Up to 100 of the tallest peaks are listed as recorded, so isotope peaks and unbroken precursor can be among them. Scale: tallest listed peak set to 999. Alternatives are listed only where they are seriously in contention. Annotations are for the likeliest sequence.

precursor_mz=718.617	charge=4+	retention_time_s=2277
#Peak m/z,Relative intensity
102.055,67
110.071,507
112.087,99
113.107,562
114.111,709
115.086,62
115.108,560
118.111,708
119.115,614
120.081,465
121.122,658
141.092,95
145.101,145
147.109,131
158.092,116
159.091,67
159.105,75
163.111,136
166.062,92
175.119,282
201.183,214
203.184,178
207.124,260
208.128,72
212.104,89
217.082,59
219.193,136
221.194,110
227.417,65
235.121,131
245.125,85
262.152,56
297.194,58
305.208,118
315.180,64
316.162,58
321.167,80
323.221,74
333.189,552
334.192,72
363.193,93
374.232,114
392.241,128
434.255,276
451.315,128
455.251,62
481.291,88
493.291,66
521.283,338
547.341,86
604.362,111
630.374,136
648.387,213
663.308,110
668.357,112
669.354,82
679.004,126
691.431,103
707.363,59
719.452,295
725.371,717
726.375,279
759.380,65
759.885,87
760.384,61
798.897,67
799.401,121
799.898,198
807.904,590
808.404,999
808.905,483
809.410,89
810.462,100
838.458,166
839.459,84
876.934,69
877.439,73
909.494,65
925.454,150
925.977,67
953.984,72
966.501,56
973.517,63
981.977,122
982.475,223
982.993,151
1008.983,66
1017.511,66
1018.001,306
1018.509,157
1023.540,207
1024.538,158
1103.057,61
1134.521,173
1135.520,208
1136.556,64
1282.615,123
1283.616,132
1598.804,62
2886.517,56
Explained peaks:
y1 +R 175.119
y2 +S 262.152
y3 +A 333.189
y6 +SQD 663.308
y10 1134.521
y14²⁺ 759.380
y15²⁺ +P 807.904
y19²⁺ 981.977
y20²⁺ +A 1017.511
b1 +[+304.2054]-S 392.241
b2 +E 521.283
b3 +F 668.357
b4 +G 725.371
b5 +I 838.458
b6 +A 909.494
b7 +G 966.501
b8 +G 1023.540
y1-NH3 158.092
y2-NH3 245.125
y3-H2O 315.180
y3-NH3 316.162
y15-H2O²⁺ 798.897
y15-NH3²⁺ 799.401
y20-NH3²⁺ 1008.983
b4-H2O 707.363
a2 493.291
a5 810.462
int(GGP) 212.104
int(PGGLR) 481.291
Imm-E 102.055
Imm-H 110.071
Imm-R-NH3 112.087
Imm-W 159.091
tag reporter 113.107
tag reporter 114.111
tag reporter 115.108
tag reporter 118.111
tag reporter 119.115
tag reporter 121.122
y3 13C 334.192
b3 13C 669.354
b4 13C 726.375
y14²⁺ 13C 759.885
y14²⁺ 13C2 760.384
y15-NH3²⁺ 13C 799.898
y15²⁺ 13C 808.404
y15²⁺ 13C2 808.905
y15²⁺ 13C3 809.410
b5 13C 839.459
y19²⁺ 13C 982.475
b8 13C 1024.538
y10 13C 1135.520
Top hit: [+304.2054]-SEFGIAGGPHPGGLRPSTWSQDASR - very high, 99%
Mods: an iTRAQ 8-plex tag on the N-terminus
Elemental formula: C118[13C]7H191N38[15N]O39
Intensity explained: 67%
Backbone bonds with an ion: 15 of 24
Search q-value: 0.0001

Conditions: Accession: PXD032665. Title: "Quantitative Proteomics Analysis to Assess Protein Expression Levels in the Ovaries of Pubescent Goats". The specimen is from Capra hircus. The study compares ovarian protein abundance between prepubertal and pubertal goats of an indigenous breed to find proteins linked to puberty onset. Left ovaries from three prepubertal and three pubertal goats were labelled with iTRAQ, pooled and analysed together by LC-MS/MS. Recorded for this sample: strain: Anhui white goat; material: ovary; itraq mix: prepubertal and pubertal ovaries. The digest was prepared with trypsin. Instrument = Q Exactive HF.